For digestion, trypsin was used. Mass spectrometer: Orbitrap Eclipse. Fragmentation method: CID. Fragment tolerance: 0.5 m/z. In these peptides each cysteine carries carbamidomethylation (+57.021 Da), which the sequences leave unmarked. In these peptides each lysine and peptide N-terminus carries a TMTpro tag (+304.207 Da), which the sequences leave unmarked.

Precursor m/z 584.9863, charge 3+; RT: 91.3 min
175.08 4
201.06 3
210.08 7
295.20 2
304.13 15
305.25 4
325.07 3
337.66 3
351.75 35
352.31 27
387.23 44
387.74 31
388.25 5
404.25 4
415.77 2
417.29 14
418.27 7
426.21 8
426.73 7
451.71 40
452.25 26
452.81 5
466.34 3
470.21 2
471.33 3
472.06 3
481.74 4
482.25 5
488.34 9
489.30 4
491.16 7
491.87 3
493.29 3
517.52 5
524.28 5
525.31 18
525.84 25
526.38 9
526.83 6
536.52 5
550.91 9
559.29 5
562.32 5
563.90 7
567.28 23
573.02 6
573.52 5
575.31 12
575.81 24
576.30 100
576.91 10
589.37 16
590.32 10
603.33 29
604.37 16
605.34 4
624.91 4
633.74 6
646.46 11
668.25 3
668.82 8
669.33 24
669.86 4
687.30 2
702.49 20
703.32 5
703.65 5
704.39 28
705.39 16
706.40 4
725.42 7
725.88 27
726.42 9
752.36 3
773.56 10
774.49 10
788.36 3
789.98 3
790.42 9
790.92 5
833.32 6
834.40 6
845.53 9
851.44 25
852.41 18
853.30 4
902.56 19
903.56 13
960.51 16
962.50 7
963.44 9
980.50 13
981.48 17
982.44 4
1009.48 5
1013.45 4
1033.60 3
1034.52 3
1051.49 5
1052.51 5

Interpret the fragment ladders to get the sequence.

Precursor (3+) at m/z 584.9863: neutral mass 1751.937 Da.

Start at 19.018 (water plus a proton) and follow the y series from the C-terminus:
y1 175.08: +156.06 = R
y2 304.13: +129.05 = E
y3 417.29: +113.16 = L/I
y4 488.34: +71.05 = A
y5 603.33: +114.99 = D
y6 704.39: +101.06 = T
y7 851.44: +147.05 = F
y8 980.50: +129.06 = E
y9 1051.49: +70.99 = A
Taking the last y ion from MH+ leaves 701.45 = residues not identified by this step

b series, read from the N-terminus, starting from a proton (1.007):
b1 404.25: +403.24 = V with the terminal +304.21
b3 589.37: +185.12 = a gap consistent with A + N, or G + Q
b4 702.49: +113.12 = L/I
b5 773.56: +71.07 = A
b6 902.56: +129.00 = E

Together the steps give V<gap 185.12>LAEFTDALER, with each open stretch written as its mass. L stands for leucine or isoleucine, which have the same mass.

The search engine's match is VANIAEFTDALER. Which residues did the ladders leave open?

185.12: AN, 185.080 by calculation
The peptide's calculated mass is 1751.938 Da.

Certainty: high, 99%
Annotated peaks:
175.08 → y1
304.13 → y2
417.29 → y3
488.34 → y4
603.33 → y5
704.39 → y6
851.44 → y7
426.21 → y7++
980.50 → y8
1051.49 → y9
404.25 → b1
589.37 → b3
702.49 → b4
351.75 → b4++
773.56 → b5
387.23 → b5++
902.56 → b6
451.71 → b6++
525.31 → b7++
576.30 → b8++
669.33 → b10++
725.88 → b11++
789.98 → b12++
963.44 → y8-NH3
489.30 → y4 isotope
703.32 → b4 isotope
705.39 → y6 isotope
903.56 → b6 isotope